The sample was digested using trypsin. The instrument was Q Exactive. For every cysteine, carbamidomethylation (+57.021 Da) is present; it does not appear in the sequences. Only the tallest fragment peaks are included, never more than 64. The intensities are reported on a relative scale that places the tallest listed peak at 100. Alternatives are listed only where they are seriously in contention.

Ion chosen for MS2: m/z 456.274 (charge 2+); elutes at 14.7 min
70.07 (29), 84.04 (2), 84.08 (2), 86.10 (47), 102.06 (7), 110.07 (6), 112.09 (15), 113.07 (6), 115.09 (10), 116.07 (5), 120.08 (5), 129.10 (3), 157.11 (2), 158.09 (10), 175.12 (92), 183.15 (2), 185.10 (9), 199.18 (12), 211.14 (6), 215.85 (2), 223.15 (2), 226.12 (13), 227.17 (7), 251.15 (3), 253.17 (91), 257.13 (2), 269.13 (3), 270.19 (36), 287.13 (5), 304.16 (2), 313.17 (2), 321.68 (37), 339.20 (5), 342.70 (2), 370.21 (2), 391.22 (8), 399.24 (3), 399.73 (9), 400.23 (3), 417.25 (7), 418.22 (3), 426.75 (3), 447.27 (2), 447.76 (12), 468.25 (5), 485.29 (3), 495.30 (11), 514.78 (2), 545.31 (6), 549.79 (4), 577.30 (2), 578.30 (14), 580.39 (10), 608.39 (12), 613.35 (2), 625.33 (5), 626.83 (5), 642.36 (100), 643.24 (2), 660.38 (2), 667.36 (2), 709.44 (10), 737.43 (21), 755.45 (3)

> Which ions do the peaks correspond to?
70.07	imm P
84.04	imm E-H2O
86.10	imm L/I
102.06	imm E
112.09	imm R-NH3
157.11	y1-H2O
158.09	y1-NH3
175.12	y1
226.12	internal PQ
253.17	b2-NH3
270.19	b2
287.13	y2-NH3
304.16	y2
313.17	y5-NH3(2+)
321.68	y5(2+)
339.20	internal PQI
391.22	y6-NH3(2+)
399.24	y3-H2O
399.73	y6(2+)
417.25	y3
447.27	p-H2O(2+)
447.76	p-NH3(2+)
495.30	b4
545.31	y4
580.39	a5
608.39	b5
625.33	y5-NH3
642.36	y5
709.44	a6
737.43	b6

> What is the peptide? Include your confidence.
LRPQIER - 0.99